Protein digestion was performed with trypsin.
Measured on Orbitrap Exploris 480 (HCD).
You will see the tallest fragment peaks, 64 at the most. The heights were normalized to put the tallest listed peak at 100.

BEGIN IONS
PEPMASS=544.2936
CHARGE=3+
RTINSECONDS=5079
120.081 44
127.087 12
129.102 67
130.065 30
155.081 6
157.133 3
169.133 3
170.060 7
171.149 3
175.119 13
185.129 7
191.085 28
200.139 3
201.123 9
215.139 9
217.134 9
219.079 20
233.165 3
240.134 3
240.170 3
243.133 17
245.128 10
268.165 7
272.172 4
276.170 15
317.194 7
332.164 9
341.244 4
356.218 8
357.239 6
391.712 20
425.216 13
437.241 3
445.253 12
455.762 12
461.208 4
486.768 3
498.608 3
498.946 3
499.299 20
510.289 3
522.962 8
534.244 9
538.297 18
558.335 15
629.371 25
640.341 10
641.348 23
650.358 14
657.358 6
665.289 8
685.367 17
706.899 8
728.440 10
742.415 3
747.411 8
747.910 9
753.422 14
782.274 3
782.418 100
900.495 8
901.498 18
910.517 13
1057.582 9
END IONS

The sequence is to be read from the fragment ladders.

For the precursor at m/z 544.2936 in charge state 3+, the neutral mass is 1629.859 Da.

Start at 19.018 (water plus a proton) and follow the y series from the C-terminus:
y1 175.119: +156.101 = R
y3 425.216: +250.097 = a gap consistent with C + F, or S + Y
y4 538.297: +113.081 = L/I
y5 685.367: +147.070 = F
y6 782.418: +97.051 = P
y7 910.517: +128.099 = K
y8 1057.582: +147.065 = F
Subtracting the last y ion from MH+: 573.28 = residues not identified by this step

Beginning at a proton (1.007), read the b ions from the N-terminus:
b2 219.079: +218.072 = a gap consistent with A + M(+15.99), or M + S
b3 332.164: +113.085 = L/I
b4 461.208: +129.044 = E

From b 461.208, y 1057.582 and the neutral mass: 113.08 = L/I

That gives <218.072>LELFKPFL<250.097>R; these steps do not settle the rest. Each L may be isoleucine.

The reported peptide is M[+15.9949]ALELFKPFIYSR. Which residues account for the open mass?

M[+15.9949]A weighs 218.073, for the gap of 218.072.
YS weighs 250.095, for the gap of 250.097.
The peptide's calculated mass is 1629.859 Da.

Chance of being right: 99%
Annotation:
y6	782.418
immonium F	120.081
a2	191.085
y10-H2O 2+	641.348
b2	219.079
y6 2+	391.712
y4	538.297
internal LE	243.133
y5	685.367
internal FK	276.170
y10 2+	650.358
y3	425.216
y1	175.119
y7	910.517
y7 2+	455.762
internal PF	245.128
y8	1057.582
b3	332.164
internal PF-CO	217.134
precursor-CH4SO 3+	522.962
y11 2+	706.899
internal LEL	356.218
b3-CH4SO	268.165
internal AL	185.129
b6-CH4SO	657.358
b2-CH4SO	155.081
b4	461.208
y12 2+	742.415
internal AL-CO	157.133
b5-CH4SO	510.289
Looks chimeric with: TIRPGDLFVALQAAR [z=3] - b2 215.139, y3 317.194, y4 445.253, y5 558.335, y6 629.371, b6 640.341, y7 728.440, b7 753.422, b8 900.495